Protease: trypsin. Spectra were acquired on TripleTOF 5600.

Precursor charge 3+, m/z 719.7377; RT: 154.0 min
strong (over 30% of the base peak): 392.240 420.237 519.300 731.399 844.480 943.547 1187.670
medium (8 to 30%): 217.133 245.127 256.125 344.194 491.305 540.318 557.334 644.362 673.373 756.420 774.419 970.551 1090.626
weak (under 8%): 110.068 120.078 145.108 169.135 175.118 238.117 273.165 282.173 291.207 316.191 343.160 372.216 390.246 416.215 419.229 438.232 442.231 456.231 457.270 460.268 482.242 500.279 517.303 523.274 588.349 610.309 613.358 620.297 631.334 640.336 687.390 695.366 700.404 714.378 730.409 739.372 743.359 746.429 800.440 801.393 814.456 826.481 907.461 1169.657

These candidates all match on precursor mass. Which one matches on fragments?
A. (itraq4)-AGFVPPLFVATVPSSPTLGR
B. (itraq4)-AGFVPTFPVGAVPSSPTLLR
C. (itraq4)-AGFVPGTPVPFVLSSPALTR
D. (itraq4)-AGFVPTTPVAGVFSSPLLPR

Option: C; peptide: (itraq4)-AGFVPGTPVPFVLSSPALTR. Series b and y, matched ions: 6 for A, 4 for B, 14 for C and 4 for D.

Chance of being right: 0.99
Ion assignments: 519.300 b4; 420.237 b3; 1187.670 y11; 731.399 y7; 844.480 y8; 392.240 a3; 943.547 y9; 217.133 internal-PF-CO; 245.127 internal-PF; 491.305 a4; 756.420 b7-H2O; 557.334 y5; 344.194 internal-FVP; 774.419 b7; 644.362 y6; 1090.626 y10; 673.373 b6; 970.551 b9; 540.318 y5-NH3; 256.125 internal-PGT; 273.165 b2; 1169.657 y11-H2O; 238.117 internal-PGT-H2O; 145.108 whole tag; 120.078 imm F; 175.118 y1; 714.378 y7-NH3; 826.481 y8-H2O; 343.160 internal-SSPA; 746.429 a7; 372.216 y3-NH3